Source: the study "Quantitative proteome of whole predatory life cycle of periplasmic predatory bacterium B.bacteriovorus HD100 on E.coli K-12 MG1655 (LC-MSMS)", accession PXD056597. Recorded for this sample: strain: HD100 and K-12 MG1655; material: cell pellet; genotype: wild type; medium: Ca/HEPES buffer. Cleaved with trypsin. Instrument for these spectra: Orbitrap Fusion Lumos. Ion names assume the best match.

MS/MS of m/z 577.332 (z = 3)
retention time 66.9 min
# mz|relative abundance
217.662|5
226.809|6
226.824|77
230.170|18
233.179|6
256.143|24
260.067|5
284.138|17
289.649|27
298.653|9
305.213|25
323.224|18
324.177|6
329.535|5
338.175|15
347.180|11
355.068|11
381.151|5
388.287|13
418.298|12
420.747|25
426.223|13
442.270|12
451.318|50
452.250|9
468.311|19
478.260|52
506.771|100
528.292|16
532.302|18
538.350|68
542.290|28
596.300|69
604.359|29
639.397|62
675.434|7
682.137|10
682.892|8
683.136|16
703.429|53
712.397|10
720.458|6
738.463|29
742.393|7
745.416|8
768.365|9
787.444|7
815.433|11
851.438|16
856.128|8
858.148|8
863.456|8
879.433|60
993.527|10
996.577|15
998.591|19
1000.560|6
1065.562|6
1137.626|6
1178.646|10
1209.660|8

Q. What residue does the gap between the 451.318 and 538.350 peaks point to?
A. The gap is 87.032, which matches serine (S), residue mass 87.032.

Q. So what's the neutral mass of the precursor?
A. 1728.974 Da, obtained as 3 × (m/z − 1.00728).

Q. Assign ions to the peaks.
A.
305.21  tag ion
451.32  y1
452.25  b1
532.30  b3-CH4SO
538.35  y2
596.30  b3
639.40  y3
720.46  y4-H2O
738.46  y4
815.43  b5-CH4SO
851.44  a5
879.43  b5

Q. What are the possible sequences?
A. (tmtpro)-M(ox)GSPWIVTSK(tmtpro) (0.99)

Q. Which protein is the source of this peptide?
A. mannose-1-phosphate guanylyltransferase (manC, Q6MJ44), residues 45 to 54.